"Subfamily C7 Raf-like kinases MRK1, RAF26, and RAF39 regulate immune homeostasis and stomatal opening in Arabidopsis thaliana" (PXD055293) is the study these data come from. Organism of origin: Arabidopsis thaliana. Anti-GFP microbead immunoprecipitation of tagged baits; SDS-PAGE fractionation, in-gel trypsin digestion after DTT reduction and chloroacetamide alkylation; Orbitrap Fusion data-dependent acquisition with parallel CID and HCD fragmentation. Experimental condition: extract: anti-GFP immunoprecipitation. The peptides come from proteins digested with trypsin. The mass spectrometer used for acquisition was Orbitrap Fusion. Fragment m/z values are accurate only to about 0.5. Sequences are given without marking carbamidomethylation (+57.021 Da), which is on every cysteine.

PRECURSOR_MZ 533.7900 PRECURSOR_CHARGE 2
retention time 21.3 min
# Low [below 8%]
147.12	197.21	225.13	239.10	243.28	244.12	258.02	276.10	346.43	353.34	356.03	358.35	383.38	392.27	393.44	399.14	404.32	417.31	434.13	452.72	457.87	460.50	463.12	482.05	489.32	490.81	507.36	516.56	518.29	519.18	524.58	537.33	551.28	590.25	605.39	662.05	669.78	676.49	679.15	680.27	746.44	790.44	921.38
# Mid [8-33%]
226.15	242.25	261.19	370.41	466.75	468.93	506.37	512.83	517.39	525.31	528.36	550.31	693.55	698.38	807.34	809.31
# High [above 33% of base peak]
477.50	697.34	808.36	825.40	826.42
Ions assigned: 147.12 = y1; 261.19 = y2; 392.27 = y3; 550.31 = y5; 697.34 = y6; 825.40 = y7; 477.50 = y8^2; 242.25 = b2; 370.41 = b3; 517.39 = b4; 807.34 = y7-H2O; 808.36 = y7-NH3; 225.13 = b2-NH3; 353.34 = b3-NH3; 489.32 = a4; 551.28 = y5 M+1; 698.38 = y6 M+1; 809.31 = y7-NH3 M+1; 826.42 = y7 M+1
Candidate: LKQFSAMNK
Assignment confidence: very high, 99%
Also possible: nothing close
Modified residues: none
Calculated mass: 1065.5641 Da
Precursor error: +1.3 ppm
Share of listed intensity explained: 62%
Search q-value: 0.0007
Residues the ladder does not order: S5-A6